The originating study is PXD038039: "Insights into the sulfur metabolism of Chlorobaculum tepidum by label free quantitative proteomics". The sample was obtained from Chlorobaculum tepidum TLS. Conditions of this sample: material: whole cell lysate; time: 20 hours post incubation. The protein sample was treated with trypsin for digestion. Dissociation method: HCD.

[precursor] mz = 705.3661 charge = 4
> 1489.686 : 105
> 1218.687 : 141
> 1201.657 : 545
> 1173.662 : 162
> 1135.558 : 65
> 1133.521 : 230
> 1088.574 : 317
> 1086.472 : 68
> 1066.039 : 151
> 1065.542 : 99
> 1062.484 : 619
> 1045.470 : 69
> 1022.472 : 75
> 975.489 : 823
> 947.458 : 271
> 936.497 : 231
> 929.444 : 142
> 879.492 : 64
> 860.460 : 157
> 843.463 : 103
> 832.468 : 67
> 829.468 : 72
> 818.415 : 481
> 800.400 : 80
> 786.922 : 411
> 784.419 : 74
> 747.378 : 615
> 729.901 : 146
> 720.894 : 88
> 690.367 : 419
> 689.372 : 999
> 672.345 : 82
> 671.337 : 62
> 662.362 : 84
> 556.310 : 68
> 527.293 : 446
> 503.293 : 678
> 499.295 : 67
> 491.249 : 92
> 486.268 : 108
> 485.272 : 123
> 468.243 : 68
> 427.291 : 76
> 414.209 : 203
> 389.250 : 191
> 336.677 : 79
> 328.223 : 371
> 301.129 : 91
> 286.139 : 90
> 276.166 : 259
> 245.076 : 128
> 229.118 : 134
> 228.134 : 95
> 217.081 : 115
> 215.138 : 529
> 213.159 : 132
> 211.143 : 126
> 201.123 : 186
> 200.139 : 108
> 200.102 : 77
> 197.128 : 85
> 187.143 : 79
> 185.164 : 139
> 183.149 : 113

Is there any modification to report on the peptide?
No, none.

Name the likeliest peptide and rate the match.
RAGELYGLDILKENLADEEWNITR
Match probability: 0.99
Could also be: -

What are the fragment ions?
689.372: y5; 975.489: b9; 503.293: y4; 1062.484: y8; 747.378: b7; 1201.657: b11; 215.138: int. IT; 818.415: y6; 527.293: b5; 786.922: b14++; 1088.574: b10; 947.458: y7; 276.166: y2; 936.497: b17++; 1133.521: y9; 414.209: b4; 389.250: y3; 201.123: int. LD-CO; 1173.662: a11; 860.460: b8; 1066.039: b19++ isotope; 729.901: b13++; 929.444: y7-H2O; 229.118: int. LD; 245.076: int. DE; 485.272: int. LKEN; 217.081: int. DE-CO; 200.139: int. NL-CO; 486.268: y4-NH3; 1489.686: y12; 843.463: b15++; 1065.542: b19++; 228.134: int. NL; 301.129: int. WN; 286.139: int. GLD; 720.894: b13-H2O++; 197.128: int. IT-H2O; 672.345: b6-H2O; 800.400: y6-H2O; 336.677: b6-H2O++; 187.143: int. IT-CO; 499.295: a5; 832.468: a8